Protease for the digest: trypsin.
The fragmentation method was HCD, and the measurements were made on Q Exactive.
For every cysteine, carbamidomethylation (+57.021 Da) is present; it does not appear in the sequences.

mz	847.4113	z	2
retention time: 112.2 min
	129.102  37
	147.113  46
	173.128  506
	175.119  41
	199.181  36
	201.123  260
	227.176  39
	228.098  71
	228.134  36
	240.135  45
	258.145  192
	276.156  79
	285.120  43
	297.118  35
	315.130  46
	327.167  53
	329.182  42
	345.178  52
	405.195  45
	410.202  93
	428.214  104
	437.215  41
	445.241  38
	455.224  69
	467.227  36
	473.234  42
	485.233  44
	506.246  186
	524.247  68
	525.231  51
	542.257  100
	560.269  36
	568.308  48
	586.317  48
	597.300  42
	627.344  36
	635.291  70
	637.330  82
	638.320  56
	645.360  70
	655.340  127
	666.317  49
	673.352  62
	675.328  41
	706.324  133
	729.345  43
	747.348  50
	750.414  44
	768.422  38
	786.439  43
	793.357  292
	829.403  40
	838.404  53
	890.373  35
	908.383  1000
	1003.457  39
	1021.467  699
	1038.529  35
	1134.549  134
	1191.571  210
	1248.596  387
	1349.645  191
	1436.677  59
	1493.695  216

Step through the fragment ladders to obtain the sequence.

The precursor is at m/z 847.4113, its charge is 2+, and its neutral mass is 1692.808 Da.

The y series is read from the C-terminus and starts from water plus a proton (19.018):
y1 147.113: +128.095 = K
y2 276.156: +129.043 = E
y3 405.195: +129.039 = E
y4 506.246: +101.051 = T
y5 635.291: +129.045 = E
y6 706.324: +71.033 = A
y7 793.357: +87.033 = S
y8 908.383: +115.026 = possibly D
y9 1021.467: +113.084 = L/I
y10 1134.549: +113.082 = L/I
y11 1191.571: +57.022 = G
y12 1248.596: +57.025 = G
y13 1349.645: +101.049 = T
y14 1436.677: +87.032 = S
y15 1493.695: +57.018 = G
Between the last y ion and the whole peptide (MH+): 200.12 = a gap (could be L/I + S, or T + V, in either order)

Reading from the N-terminal end, the b series starts at a proton (1.007):
b2 201.123: +200.116 = a gap (could be L/I + S, or T + V, in either order)
b3 258.145: +57.022 = G
b4 345.178: +87.033 = S
b ion 560.269: +215.091 = a gap (could be N + T, or Q + S, in either order)
b ion 673.352: +113.083 = L/I
b ion 786.439: +113.087 = L/I

Result: {200.116}GSTGGLL{115.026}SAETEEK, incomplete where a mass is shown. L = Leu or Ile.

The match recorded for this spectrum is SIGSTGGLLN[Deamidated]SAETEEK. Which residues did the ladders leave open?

200.116 Da is SI, whose residues add up to 200.116.
115.026 Da is N[Deamidated], whose residues add up to 115.027.
Its calculated mass is 1692.805 Da, and the precursor gives 1692.808.

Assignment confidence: very high
Peak labels: {"908.383": "y8", "1021.467": "y9", "173.128": "a2", "1248.596": "y12", "793.357": "y7", "201.123": "b2", "1493.695": "y15", "1191.571": "y11", "258.145": "b3", "1349.645": "y13", "506.246": "y4", "1134.549": "y10", "706.324": "y6", "655.340": "b8-H2O", "428.214": "b5-H2O", "542.257": "b7-H2O", "276.156": "y2", "645.360": "a8", "635.291": "y5", "673.352": "b8", "1436.677": "y14", "838.404": "precursor-H2O^2+", "327.167": "b4-H2O", "345.178": "b4", "747.348": "y15^2+", "666.317": "y13-H2O^2+", "147.113": "y1", "405.195": "y3", "240.135": "b3-H2O", "485.233": "b6-H2O", "786.439": "b9", "329.182": "internal TGGL", "675.328": "y13^2+", "227.176": "internal LL", "1003.457": "y9-H2O", "768.422": "b9-H2O", "129.102": "y1-H2O", "228.134": "internal GGL", "199.181": "internal LL-CO", "560.269": "b7", "890.373": "y8-H2O"}